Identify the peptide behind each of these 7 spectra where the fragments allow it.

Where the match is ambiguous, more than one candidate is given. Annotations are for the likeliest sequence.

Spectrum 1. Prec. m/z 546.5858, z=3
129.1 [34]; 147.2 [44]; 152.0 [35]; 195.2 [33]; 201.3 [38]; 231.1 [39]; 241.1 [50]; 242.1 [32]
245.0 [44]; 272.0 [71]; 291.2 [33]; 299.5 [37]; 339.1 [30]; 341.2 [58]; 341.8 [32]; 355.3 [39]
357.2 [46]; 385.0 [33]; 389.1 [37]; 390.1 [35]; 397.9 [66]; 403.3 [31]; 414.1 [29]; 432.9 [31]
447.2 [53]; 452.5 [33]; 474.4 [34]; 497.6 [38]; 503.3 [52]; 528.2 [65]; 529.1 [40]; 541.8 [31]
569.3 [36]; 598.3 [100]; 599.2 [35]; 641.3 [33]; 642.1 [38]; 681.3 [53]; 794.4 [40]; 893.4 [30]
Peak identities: y2 272.0 | y5 598.3 | b4 403.3 | b10++ 569.3 | y8-H3PO4 893.4 | a2 231.1 | y5 13C 599.2
Peptide: EEGSDEVLT[Phospho]PTKPR
Est. probability: 98%
Intensity explained: 20% | Protein: NHS-like protein 1 (Nhsl1, Q8CAF4) | Neutral mass: 1636.736 Da | Order taken from the database: E1-S4, D5-T9, T11-K12, P13-R14

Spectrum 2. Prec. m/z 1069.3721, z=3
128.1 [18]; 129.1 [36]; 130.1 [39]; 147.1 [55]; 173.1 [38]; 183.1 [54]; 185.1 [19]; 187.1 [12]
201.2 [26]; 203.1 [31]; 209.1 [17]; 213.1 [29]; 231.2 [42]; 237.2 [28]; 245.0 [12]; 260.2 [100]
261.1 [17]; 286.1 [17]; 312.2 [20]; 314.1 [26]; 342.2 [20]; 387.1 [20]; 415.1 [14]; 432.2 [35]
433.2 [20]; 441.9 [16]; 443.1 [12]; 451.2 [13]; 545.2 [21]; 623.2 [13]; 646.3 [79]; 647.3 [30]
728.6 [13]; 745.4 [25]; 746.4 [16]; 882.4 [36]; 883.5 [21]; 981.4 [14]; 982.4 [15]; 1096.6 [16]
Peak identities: no assignments
Peptide: none found
Neutral mass: 3205.094 Da

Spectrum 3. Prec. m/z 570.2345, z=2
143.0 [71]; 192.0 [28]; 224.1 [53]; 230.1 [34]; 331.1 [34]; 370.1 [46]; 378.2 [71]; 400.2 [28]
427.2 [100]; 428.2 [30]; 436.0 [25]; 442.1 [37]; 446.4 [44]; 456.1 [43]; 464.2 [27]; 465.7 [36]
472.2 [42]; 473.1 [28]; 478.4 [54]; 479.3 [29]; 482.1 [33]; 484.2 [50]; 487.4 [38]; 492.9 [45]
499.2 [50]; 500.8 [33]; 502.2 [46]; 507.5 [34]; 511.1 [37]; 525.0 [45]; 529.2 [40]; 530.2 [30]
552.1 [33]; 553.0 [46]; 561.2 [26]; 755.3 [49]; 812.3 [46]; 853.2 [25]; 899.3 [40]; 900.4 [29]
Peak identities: y3 331.1 | y7 853.2 | y7++ 427.2 | y9++ 499.2 | b2 143.0 | b3 230.1 | y4-H3PO4 400.2 | y5-H3PO4 529.2 | y7-H3PO4 755.3 | y8-H3PO4 812.3 | prec-H2O++ 561.2
Peptide: AASGPEES[Phospho]PSK
Est. probability: 85%
Close rivals: AASGPEESPS[Phospho]K (10%)
Localization is not certain.
Intensity explained: 31% | Protein: Proline-rich protein 14 (Prr14, Q7TPN9) | Neutral mass: 1138.454 Da | Order taken from the database: P5-S8, P9-K11

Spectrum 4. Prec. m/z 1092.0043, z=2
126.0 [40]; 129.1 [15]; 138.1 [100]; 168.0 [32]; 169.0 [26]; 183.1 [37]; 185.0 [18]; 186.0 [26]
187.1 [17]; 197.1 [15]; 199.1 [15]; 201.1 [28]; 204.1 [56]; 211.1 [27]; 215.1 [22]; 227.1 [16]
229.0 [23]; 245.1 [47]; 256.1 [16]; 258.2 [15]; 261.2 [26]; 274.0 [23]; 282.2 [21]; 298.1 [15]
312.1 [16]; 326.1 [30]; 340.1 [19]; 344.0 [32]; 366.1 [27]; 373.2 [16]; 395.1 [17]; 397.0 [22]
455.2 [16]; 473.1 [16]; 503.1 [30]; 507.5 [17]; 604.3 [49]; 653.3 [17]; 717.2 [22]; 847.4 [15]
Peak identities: no assignments
Peptide: no confident match
Neutral mass: 2181.994 Da

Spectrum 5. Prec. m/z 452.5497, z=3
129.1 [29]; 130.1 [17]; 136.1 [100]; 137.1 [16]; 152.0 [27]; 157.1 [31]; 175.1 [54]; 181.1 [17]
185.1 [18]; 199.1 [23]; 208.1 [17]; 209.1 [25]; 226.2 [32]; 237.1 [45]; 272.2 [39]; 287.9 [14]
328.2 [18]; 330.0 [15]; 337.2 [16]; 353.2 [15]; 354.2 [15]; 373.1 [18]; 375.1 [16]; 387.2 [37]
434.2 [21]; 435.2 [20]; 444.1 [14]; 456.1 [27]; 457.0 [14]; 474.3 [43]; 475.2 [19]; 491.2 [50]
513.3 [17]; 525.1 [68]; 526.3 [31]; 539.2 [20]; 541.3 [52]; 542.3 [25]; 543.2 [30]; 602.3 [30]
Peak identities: y1 175.1 | y3 387.2 | b2 226.2 | b5 602.3 | y1-H2O 157.1 | b2-NH3 209.1 | y5-H3PO4++ or y2-H2O 272.2 | b4 or y4 474.3
Peptide: KPTFQLS[Phospho]SPDR
Est. probability: 75%
Close rivals: KPTFQLSS[Phospho]PDR (20%); KPT[Phospho]FQLSSPDR (5%)
Localization is not certain.
Protein: Deoxynucleotidyltransferase terminal-interacting protein 2 (Dnttip2, Q8R2M2) | Neutral mass: 1354.627 Da

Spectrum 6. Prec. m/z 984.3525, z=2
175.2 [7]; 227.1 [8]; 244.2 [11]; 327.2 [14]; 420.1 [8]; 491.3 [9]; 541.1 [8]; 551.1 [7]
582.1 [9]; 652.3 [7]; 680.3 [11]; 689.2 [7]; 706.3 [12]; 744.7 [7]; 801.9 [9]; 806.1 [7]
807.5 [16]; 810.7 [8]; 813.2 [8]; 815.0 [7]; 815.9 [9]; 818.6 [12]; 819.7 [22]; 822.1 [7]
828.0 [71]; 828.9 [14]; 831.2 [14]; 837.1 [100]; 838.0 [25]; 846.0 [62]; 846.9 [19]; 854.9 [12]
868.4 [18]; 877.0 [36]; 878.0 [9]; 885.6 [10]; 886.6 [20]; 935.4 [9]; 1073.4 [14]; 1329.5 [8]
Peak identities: no assignments
Peptide: no peptide assigned
Neutral mass: 1966.690 Da

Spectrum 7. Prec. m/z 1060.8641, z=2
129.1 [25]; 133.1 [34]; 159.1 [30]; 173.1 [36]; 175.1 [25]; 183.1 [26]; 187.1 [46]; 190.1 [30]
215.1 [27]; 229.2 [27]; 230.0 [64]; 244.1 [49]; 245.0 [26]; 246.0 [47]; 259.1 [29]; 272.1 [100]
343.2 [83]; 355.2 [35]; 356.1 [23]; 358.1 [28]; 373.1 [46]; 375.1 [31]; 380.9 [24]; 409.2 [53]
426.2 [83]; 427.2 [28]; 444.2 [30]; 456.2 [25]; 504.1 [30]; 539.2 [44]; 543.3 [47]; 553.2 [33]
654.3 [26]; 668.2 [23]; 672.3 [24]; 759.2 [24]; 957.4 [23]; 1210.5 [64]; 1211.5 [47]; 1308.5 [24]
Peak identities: y1 175.1 | y2 272.1 | y3 343.2 | y4 456.2 | y5 543.3 | y6 672.3 | y7 759.2 | b2 246.0 | b3 375.1 | b4 504.1 | y6-H2O 654.3 | y9-H3PO4 957.4 | b3-NH3 358.1
Peptide: MNEEIS[Phospho]S[Phospho]DS[Phospho]ESESLAPR
Est. probability: 80%
Close rivals: MNEEIS[Phospho]S[Phospho]DSES[Phospho]ESLAPR (15%)
Localization is not certain.
Protein: U3 small nucleolar RNA-interacting protein 2 (Rrp9, Q91WM3) | Neutral mass: 2119.714 Da

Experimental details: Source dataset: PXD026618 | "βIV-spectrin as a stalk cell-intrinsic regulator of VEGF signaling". The sample was taken from Mus musculus. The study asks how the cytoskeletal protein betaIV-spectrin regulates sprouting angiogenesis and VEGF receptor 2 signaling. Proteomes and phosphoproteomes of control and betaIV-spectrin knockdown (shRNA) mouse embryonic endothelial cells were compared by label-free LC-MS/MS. Acquisition was done on Orbitrap Fusion Lumos. Low-resolution MS/MS; allow 0.5 m/z on fragment masses.